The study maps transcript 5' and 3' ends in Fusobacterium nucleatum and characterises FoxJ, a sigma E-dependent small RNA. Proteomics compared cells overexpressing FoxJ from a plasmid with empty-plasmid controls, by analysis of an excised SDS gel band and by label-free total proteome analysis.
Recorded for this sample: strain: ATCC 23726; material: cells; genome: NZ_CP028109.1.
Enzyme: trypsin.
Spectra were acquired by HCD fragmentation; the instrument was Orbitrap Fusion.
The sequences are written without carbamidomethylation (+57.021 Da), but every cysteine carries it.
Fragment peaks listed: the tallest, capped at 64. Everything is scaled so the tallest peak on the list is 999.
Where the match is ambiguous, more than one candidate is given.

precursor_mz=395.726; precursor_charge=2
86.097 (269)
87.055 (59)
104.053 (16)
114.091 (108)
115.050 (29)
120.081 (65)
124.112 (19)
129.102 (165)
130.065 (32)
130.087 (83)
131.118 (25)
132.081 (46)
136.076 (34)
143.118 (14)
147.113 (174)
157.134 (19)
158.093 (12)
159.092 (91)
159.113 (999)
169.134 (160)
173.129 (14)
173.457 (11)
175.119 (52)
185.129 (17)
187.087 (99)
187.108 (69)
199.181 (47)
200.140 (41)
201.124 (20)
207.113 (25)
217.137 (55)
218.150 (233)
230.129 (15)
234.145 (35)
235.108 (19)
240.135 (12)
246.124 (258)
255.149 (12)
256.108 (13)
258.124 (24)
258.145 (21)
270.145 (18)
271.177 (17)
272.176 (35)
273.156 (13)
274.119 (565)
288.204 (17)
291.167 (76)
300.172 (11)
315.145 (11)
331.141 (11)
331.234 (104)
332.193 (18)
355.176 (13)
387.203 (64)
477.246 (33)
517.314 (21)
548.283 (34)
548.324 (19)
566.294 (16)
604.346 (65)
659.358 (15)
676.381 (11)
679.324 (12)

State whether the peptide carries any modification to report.
None.

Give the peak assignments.
y1 = 147.11; y2 = 218.15; y3 = 331.23; y4 = 517.31; y5 = 604.35; b2 = 187.11; y1-H2O = 129.10; y1-NH3 = 130.09; y2-H2O = 200.14; y2-NH3 = 201.12; a2 = 159.11; internal IA-CO = 157.13; internal IA = 185.13; internal SW-CO = 246.12; internal SW-H2O = 256.11; internal WI-CO = 272.18; internal SW = 274.12; internal WI = 300.17; internal SWI = 387.20; L/I immonium = 86.10; W immonium = 159.09

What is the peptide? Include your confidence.
SVSWIAK
ID confidence: 0.99
Competing matches: none
Likely also present: LMAWGSK/2 at m/z 396.71, with y2 = 234.15; y3 = 291.17; y4 = 477.25; y5 = 548.28; y6 = 679.32